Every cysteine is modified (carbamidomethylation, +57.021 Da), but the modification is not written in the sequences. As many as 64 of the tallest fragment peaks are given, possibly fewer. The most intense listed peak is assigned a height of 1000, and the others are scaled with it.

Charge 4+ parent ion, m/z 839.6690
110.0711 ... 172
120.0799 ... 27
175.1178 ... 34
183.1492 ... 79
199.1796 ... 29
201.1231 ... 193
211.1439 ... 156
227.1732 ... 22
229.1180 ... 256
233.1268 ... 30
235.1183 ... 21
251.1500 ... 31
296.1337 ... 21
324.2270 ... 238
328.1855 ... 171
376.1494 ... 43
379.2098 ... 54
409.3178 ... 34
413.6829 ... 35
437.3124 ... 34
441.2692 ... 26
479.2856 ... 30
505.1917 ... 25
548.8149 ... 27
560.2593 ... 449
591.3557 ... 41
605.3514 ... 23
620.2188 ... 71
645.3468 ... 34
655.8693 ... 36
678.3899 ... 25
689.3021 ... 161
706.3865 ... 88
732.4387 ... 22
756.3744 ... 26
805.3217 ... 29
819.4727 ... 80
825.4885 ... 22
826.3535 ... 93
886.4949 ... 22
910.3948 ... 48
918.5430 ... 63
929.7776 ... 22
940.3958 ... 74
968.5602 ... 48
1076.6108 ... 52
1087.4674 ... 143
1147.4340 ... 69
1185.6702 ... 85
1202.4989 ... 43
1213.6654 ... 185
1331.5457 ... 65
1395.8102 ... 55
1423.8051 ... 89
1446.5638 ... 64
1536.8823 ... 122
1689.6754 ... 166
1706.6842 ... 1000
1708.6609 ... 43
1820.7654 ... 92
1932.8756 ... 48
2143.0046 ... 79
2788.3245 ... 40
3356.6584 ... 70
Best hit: DLVLQHLVTGHPLLIPYDEDFNHEPCQR
Est. probability: 0.99
Not ruled out: none
Mods: only the fixed ones
Theoretical neutral mass: 3354.6455 Da
Explained intensity: 89%
Residues whose order the peaks leave open: D1-L2, T9-G10, P25-Q27
Ion assignments: y13 at 1706.6842 | y4 at 560.2593 | b2 at 229.1180 | internal PLL at 324.2270 | a2 at 201.1231 | b11 at 1213.6654 | imm(H) at 110.0711 | b3 at 328.1855 | y13-NH3 at 1689.6754 | y5 at 689.3021 | internal PL at 211.1439 | y8 at 1087.4674 | b14 at 1536.8823 | y6 at 826.3535 | b13 at 1423.8051 | b6 at 706.3865 | a11 at 1185.6702 | b7 at 819.4727 | internal PL-CO at 183.1492 | y17 at 2143.0046 | y7 at 940.3958 | internal PYDED at 620.2188 | y10 at 1331.5457 | y11 at 1446.5638 | b8 at 918.5430 | a13 at 1395.8102 | internal LQH at 379.2098 | b10 at 1076.6108 | y14^2 at 910.3948 | y15 at 1932.8756 | y9 at 1202.4989 | internal PYD at 376.1494 | b12^2 at 655.8693 | y6^2 at 413.6829 | internal PLLI at 437.3124 | y1 at 175.1178 | internal HL at 251.1500 | internal LL-CO at 199.1796 | y12^2 at 805.3217 | imm(F) at 120.0799 | b4 at 441.2692 | a6 at 678.3899 | internal PYDE at 505.1917 | internal LL at 227.1732 | b15^2 at 825.4885 | y23^3 at 929.7776 | internal HP at 235.1183 | internal TGH at 296.1337

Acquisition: Sample details: material: cells. The peptides result from digestion with trypsin. Instrument of acquisition: Orbitrap Fusion Lumos.